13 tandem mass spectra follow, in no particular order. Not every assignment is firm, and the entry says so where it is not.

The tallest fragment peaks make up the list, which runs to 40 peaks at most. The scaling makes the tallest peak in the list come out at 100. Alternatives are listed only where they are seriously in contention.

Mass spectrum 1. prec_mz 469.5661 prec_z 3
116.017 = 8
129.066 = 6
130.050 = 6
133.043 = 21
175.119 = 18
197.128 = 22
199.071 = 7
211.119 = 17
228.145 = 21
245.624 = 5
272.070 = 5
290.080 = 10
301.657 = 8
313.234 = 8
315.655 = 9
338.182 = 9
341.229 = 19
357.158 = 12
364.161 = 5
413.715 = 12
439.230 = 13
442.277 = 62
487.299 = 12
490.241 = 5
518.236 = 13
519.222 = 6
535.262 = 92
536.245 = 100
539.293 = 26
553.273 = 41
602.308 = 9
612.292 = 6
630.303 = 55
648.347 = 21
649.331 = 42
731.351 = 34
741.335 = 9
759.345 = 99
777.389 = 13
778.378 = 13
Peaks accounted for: none
Suggested sequence: unidentified

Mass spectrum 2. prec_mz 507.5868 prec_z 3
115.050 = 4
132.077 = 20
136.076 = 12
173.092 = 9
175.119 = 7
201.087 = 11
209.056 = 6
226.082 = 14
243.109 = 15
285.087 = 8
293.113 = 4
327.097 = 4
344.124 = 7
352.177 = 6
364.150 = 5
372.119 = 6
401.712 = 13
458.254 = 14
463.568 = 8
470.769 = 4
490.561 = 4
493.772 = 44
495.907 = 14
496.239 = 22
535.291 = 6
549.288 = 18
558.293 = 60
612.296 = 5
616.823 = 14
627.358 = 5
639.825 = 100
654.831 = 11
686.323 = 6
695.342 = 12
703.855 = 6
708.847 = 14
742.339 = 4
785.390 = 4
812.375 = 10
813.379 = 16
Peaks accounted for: 175.119 = y1, 352.177 = y5^2, 401.712 = y6^2, 458.254 = y7^2, 493.772 = y8^2, 558.293 = y9^2, 639.825 = y10^2, 703.855 = y11^2, 243.109 = b2, 686.323 = y5-NH3, 785.390 = y6-NH3, 549.288 = y9-H2O^2, 695.342 = y11-NH3^2, 226.082 = b2-NH3, 173.092 = EA-CO internal, 201.087 = EA internal, 293.113 = YE internal, 364.150 = YEA internal, 136.076 = Y immonium
Suggested sequence: NQYEALVET(+27.99)NRR 0.85
Molecular formula: C63H101N21O23
Calculated mass: 1519.7379 Da
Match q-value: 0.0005

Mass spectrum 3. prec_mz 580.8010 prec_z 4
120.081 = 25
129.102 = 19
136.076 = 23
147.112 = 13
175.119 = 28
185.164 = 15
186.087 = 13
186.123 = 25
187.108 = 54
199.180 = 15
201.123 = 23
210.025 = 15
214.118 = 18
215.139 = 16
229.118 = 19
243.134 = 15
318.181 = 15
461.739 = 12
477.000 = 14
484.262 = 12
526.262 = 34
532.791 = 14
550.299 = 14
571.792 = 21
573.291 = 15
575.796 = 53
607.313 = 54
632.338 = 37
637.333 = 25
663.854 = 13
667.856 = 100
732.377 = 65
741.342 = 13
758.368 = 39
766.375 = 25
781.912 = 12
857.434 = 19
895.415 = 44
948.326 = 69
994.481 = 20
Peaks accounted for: 175.119 = y1, 461.739 = y7^2, 526.262 = y8^2, 575.796 = y9^2, 632.338 = y10^2, 667.856 = y11^2, 732.377 = y12^2, 781.912 = y13^2, 573.291 = b5, 758.368 = b7, 857.434 = b8, 741.342 = b7-NH3, 186.087 = AN internal, 186.123 = NV-CO internal, 201.123 = DL-CO internal, 214.118 = NV internal, 215.139 = LE-CO internal, 229.118 = DL internal, 243.134 = LE internal, 120.081 = F immonium
Suggested sequence: KSDLEANVEALVEES(+27.99)SFLRR 0.20; else KSDLEANVEALVEESS(+27.99)FLRR 0.20

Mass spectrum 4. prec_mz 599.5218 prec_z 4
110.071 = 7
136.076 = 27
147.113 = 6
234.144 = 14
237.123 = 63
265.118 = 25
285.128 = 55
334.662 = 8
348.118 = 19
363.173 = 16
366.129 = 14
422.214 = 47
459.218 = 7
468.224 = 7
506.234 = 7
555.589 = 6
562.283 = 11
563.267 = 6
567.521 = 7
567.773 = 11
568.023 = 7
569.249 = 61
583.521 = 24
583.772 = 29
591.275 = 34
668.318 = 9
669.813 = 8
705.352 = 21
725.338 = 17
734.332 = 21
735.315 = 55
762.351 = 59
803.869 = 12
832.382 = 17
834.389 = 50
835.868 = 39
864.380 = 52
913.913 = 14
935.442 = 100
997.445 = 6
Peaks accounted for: 147.113 = y1, 234.144 = y2, 562.283 = y5, 734.332 = y7, 835.868 = y15^2, 864.380 = y16^2, 913.913 = y17^2, 422.214 = b4, 569.249 = b5, 285.128 = b5^2, 668.318 = b6, 334.662 = b6^2, 725.338 = b7, 363.173 = b7^2, 583.521 = p-CH4SO^4, 110.071 = H immonium, 136.076 = Y immonium, 583.772 = p-CH4SO^4 iso1
Suggested sequence: HQGVM(+15.99)VGMGQKDS(+27.99)YVGDEAQSK 0.40

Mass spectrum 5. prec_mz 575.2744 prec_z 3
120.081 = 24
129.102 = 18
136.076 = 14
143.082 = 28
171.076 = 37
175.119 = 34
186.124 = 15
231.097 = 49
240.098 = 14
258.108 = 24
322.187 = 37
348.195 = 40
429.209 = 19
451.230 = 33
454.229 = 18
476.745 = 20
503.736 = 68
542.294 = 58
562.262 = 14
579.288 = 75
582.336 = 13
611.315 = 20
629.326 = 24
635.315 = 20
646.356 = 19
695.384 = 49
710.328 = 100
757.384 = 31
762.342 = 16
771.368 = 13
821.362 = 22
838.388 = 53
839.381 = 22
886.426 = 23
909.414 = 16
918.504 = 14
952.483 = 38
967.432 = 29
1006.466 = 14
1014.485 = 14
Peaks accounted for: 175.119 = y1, 322.187 = y2, 451.230 = y3, 579.288 = y4, 710.328 = y5, 838.388 = y6, 967.432 = y7, 429.209 = b4, 542.294 = b5, 629.326 = b6, 757.384 = b7, 886.426 = b8, 1014.485 = b9, 562.262 = y4-NH3, 821.362 = y6-NH3, 611.315 = b6-H2O, 240.098 = QE-H2O internal, 258.108 = QE internal, 120.081 = F immonium
Suggested sequence: DAK(+57.02)GISQEQMQEFR 0.60; else (+57.02)-DAKGISQEQMQEFR 0.05

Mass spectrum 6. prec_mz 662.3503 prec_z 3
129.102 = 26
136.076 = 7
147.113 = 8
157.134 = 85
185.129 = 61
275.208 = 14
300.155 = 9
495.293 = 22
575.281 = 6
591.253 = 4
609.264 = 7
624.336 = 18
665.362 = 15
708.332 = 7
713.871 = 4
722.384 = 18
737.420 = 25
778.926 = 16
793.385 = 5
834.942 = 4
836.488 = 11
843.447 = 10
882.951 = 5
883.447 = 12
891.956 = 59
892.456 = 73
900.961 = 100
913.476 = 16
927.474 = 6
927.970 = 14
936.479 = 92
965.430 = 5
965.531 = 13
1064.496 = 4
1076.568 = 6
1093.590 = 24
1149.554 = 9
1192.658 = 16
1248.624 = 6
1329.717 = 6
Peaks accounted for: 147.113 = y1, 275.208 = y2, 495.293 = y4, 624.336 = y5, 737.420 = y6, 836.488 = y7, 965.531 = y8, 1093.590 = y9, 1192.658 = y10, 1329.717 = y11, 665.362 = y11^2, 722.384 = y12^2, 778.926 = y13^2, 843.447 = y14^2, 900.961 = y15^2, 936.479 = y16^2, 185.129 = b2, 300.155 = b3, 793.385 = b7, 892.456 = b8, 1149.554 = b10, 575.281 = b10^2, 1248.624 = b11, 129.102 = y1-H2O, 1076.568 = y9-NH3, 713.871 = y12-NH3^2, 891.956 = y15-H2O^2, 927.474 = y16-H2O^2, 927.970 = y16-NH3^2, 157.134 = a2, 136.076 = Y immonium
Suggested sequence: LAS(+27.99)ELNHVQEVLEGYKK 0.90
Molecular formula: C88H141N23O29
Calculated mass: 1984.0266 Da
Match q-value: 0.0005

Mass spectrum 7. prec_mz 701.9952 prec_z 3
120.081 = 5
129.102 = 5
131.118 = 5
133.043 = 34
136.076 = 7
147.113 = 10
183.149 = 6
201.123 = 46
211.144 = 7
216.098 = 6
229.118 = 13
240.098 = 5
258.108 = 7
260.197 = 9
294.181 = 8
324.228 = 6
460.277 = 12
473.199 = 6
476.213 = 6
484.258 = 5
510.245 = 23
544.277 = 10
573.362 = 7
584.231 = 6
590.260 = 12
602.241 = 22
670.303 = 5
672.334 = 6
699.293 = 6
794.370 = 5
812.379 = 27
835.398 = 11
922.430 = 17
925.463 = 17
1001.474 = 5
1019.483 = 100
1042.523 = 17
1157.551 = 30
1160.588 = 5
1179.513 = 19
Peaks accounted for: 147.113 = y1, 294.181 = y2, 544.277 = y4, 672.334 = y5, 835.398 = y6, 922.430 = y7, 1019.483 = y8, 510.245 = y8^2, 1179.513 = y9, 590.260 = y9^2, 216.098 = b2, 473.199 = b4, 602.241 = b5, 699.293 = b6, 812.379 = b7, 925.463 = b8, 129.102 = y1-H2O, 1001.474 = y8-H2O, 584.231 = b5-H2O, 794.370 = b7-H2O, 183.149 = PL-CO internal, 211.144 = PL internal, 258.108 = QQ(+0.98) internal, 324.228 = PLL internal, 476.213 = PSYQ internal, 484.258 = PLLC(+57.02) internal, 120.081 = F immonium, 133.043 = C(cam) immonium, 136.076 = Y immonium
Suggested sequence: SQQQ(+0.98)EPLLC(+57.02)PSYQSYFK 0.60; else SQQ(+0.98)QEPLLC(+57.02)PSYQSYFK 0.30

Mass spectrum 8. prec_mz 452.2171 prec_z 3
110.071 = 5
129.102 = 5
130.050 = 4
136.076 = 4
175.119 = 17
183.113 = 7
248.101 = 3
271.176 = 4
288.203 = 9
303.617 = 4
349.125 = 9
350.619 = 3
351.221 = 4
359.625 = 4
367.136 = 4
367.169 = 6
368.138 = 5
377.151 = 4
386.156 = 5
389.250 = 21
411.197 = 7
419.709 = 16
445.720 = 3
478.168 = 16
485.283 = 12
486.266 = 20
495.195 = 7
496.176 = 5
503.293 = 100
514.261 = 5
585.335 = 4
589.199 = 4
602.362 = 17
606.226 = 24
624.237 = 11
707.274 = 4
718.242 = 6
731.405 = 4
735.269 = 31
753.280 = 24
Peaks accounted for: 175.119 = y1, 288.203 = y2, 389.250 = y3, 503.293 = y4, 602.362 = y5, 731.405 = y6, 367.136 = b3, 496.176 = b4, 624.237 = b5, 753.280 = b6, 271.176 = y2-NH3, 485.283 = y4-H2O, 486.266 = y4-NH3, 585.335 = y5-NH3, 349.125 = b3-H2O, 478.168 = b4-H2O, 606.226 = b5-H2O, 303.617 = b5-H2O^2, 735.269 = b6-H2O, 368.138 = b6-H2O^2, 110.071 = H immonium
Suggested sequence: (+27.99)-SNHEQEVNTLR 0.75; else S(+27.99)NHEQEVNTLR 0.10

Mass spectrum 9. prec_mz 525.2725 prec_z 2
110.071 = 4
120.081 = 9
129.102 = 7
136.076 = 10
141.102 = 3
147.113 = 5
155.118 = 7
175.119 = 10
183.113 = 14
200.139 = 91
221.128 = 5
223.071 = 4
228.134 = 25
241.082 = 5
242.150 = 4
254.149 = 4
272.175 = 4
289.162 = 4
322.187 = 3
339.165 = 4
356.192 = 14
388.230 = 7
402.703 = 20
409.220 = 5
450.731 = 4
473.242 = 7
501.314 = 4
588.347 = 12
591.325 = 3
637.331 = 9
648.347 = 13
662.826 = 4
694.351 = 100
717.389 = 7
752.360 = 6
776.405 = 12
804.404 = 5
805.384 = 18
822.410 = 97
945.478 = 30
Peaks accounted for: 175.119 = y1, 322.187 = y2, 409.220 = y3, 637.331 = y5, 694.351 = y6, 822.410 = y7, 228.134 = b2, 356.192 = b3, 804.404 = y7-H2O, 805.384 = y7-NH3, 402.703 = y7-H2O^2, 339.165 = b3-NH3, 200.139 = a2, 242.150 = LQ internal, 120.081 = F immonium
Suggested sequence: NLQGIS(+27.99)SFR 0.85
Molecular formula: C45H72N14O15
Calculated mass: 1048.5302 Da
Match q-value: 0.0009

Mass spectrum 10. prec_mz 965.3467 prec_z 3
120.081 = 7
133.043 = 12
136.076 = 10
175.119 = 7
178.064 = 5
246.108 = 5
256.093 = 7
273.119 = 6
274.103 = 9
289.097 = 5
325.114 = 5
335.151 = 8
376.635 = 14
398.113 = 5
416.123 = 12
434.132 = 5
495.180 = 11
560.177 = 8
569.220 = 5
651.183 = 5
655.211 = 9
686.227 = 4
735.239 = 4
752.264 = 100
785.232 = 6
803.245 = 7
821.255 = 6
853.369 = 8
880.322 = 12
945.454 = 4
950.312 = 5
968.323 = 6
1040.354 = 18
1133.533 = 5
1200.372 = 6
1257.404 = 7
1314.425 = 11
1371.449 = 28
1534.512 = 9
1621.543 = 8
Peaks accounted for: 175.119 = y1, 335.151 = y2, 495.180 = y3, 655.211 = y4, 752.264 = y5, 376.635 = y5^2, 880.322 = y6, 1040.354 = y7, 1257.404 = y9, 1314.425 = y10, 1371.449 = y11, 686.227 = y11^2, 1534.512 = y12, 1621.543 = y13, 274.103 = b3, 434.132 = b4, 651.183 = b6, 735.239 = y5-NH3, 256.093 = b3-H2O, 416.123 = b4-H2O, 821.255 = b8-H2O, 968.323 = b9-H2O, 246.108 = a3, 289.097 = C(+57.02)Q internal, 120.081 = F immonium, 133.043 = C(cam) immonium, 136.076 = Y immonium
Suggested sequence: (+27.99)-TGSC(+57.02)C(+57.02)GSTFSSLSYGGGC(+57.02)C(+57.02)QPC(+57.02)C(+57.02)C(+57.02)R 0.60; else TGS(+27.99)C(+57.02)C(+57.02)GSTFSSLSYGGGC(+57.02)C(+57.02)QPC(+57.02)C(+57.02)C(+57.02)R 0.20; else T(+27.99)GSC(+57.02)C(+57.02)GSTFSSLSYGGGC(+57.02)C(+57.02)QPC(+57.02)C(+57.02)C(+57.02)R 0.10

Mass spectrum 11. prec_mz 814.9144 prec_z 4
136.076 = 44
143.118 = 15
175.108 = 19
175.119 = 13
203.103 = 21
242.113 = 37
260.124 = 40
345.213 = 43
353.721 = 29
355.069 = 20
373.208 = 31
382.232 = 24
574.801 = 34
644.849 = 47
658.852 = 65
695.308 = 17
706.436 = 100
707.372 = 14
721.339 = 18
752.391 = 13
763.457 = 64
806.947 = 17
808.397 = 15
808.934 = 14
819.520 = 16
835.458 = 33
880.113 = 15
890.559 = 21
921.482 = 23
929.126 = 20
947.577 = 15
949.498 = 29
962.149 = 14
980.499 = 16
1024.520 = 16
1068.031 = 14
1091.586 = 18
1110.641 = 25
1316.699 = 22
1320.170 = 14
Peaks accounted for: none
Suggested sequence: no confident match

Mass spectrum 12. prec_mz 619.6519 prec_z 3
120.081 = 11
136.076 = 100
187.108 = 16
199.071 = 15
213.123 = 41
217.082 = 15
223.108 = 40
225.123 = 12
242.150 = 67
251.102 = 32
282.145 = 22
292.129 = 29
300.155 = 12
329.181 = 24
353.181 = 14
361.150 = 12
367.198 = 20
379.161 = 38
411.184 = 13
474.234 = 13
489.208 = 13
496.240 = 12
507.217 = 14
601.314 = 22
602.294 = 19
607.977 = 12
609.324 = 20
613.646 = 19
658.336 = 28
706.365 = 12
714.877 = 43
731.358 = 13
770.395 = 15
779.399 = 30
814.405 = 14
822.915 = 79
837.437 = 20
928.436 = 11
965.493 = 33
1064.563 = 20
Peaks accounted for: 367.198 = y3, 496.240 = y4, 609.324 = y5, 837.437 = y7, 965.493 = y8, 1064.563 = y9, 601.314 = y10^2, 658.336 = y11^2, 714.877 = y12^2, 779.399 = y13^2, 822.915 = y14^2, 213.123 = b2, 300.155 = b3, 706.365 = y12-NH3^2, 770.395 = y13-H2O^2, 814.405 = y14-NH3^2, 282.145 = b3-H2O, 411.184 = b4-H2O, 613.646 = p-H2O^3, 199.071 = SE-H2O internal, 217.082 = SE internal, 136.076 = Y immonium
Suggested sequence: (+27.99)-LASELNHVQEVLEGYK 0.75

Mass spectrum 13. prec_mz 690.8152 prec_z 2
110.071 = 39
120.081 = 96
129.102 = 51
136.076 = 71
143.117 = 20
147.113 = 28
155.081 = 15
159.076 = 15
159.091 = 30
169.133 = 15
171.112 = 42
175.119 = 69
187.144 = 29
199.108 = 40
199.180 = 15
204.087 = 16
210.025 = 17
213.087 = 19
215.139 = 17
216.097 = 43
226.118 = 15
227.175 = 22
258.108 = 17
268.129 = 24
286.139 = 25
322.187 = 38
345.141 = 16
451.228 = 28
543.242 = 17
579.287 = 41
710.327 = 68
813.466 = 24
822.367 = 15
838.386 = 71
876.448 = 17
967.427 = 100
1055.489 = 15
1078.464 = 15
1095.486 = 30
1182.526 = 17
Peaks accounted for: 175.119 = y1, 322.187 = y2, 451.228 = y3, 579.287 = y4, 710.327 = y5, 838.386 = y6, 967.427 = y7, 1095.486 = y8, 1182.526 = y9, 199.108 = b2, 286.139 = b3, 543.242 = b5, 1078.464 = y8-NH3, 268.129 = b3-H2O, 171.112 = a2, 216.097 = SQ internal, 258.108 = QE internal, 345.141 = SQE internal, 120.081 = F immonium
Suggested sequence: (+27.99)-GISQEQMQEFR 0.80; else GIS(+27.99)QEQMQEFR 0.05

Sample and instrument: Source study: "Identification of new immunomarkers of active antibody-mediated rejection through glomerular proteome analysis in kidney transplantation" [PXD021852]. The sample was obtained from Homo sapiens. Fifty glomerular sections laser-microdissected from FFPE biopsies; formalin cross-link reversal, short SDS-PAGE, in-gel trypsin digestion; nanoLC C18 50 cm, 55 min gradient, Orbitrap Fusion Lumos positive DDA HCD; Mascot search, label-free XIC quantification. Proteolytic enzyme: trypsin. What were the spectra measured on? Orbitrap Fusion Lumos.